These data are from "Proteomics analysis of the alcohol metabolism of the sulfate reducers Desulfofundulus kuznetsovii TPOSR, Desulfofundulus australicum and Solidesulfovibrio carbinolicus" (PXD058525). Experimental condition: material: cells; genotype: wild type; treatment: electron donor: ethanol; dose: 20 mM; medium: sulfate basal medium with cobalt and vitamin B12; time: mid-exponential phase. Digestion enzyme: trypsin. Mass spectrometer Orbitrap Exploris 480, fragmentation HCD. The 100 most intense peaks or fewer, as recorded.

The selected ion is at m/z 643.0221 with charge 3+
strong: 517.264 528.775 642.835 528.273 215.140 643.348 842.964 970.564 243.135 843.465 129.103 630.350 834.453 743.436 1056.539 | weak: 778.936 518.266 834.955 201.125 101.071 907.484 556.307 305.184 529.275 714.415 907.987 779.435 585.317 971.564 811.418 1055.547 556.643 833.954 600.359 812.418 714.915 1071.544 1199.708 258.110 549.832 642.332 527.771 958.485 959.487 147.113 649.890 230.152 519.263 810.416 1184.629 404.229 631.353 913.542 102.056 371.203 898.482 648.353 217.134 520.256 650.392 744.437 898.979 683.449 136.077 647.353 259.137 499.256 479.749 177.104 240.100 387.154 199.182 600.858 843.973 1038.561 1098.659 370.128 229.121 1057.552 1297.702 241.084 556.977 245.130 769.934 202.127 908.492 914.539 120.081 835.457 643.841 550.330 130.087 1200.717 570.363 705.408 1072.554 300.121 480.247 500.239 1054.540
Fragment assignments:
imm Q 101.071
imm E 102.056
y1-H2O 129.103
y1-NH3 130.087
y1 147.113
y2-NH3 201.125
y2-NH3 iso1 202.127
a2 215.140
internal TK 230.152
internal EQ-H2O 240.100
b2 243.135
internal EQ 258.110
y5^2+ 259.137
internal PDS 300.121
y3 305.184
internal EQE 387.154
y5-H2O 499.256
b4 500.239
y5 517.264
y5 iso1 518.266
y11^2+ 549.832
y11^2+ iso1 550.330
y12^2+ 600.359
y12^2+ iso1 600.858
y6 630.350
y6 iso1 631.353
y13^2+ 649.890
y13^2+ iso1 650.392
y14-H2O^2+ 705.408
y14^2+ 714.415
y14^2+ iso1 714.915
y7 743.436
y7 iso1 744.437
y15-H2O^2+ 769.934
y15^2+ 778.936
y15^2+ iso1 779.435
y16-H2O^2+ 833.954
y16-NH3^2+ 834.453
y16-NH3^2+ iso1 834.955
y16-NH3^2+ iso2 835.457
y16^2+ 842.964
y16^2+ iso1 843.465
y16^2+ iso2 843.973
y17-H2O^2+ 898.482
y17-H2O^2+ iso1 898.979
y17^2+ 907.484
y17^2+ iso1 907.987
y17^2+ iso2 908.492
y9 913.542
y9 iso1 914.539
y10 970.564
y10 iso1 971.564
b10 1071.544
b10 iso1 1072.554
y11 1098.659
b11 1184.629
y12 1199.708
y12 iso1 1200.717
b12 1297.702
Best match: LEQEEVTKGGIIIPDSAK
Estimated confidence: high, 99%
Chemical formula: C84H143N21O30
Calculated mass: 1926.0310 Da
Share of listed intensity explained: 61%
Bond coverage: 15 of 17
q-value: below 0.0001
Protein: Co-chaperonin GroES (groES, A0A4P6HPJ2)
Precursor neutral mass: 1926.044 Da
Order not shown by the fragments: P14-D15, S16-A17
Probable co-eluting peptide: DLPFYKDGTAR, 2+, precursor 641.83. Ions: b2 229.121, y4 404.229, y6 647.353, y7 810.416, y9 1054.540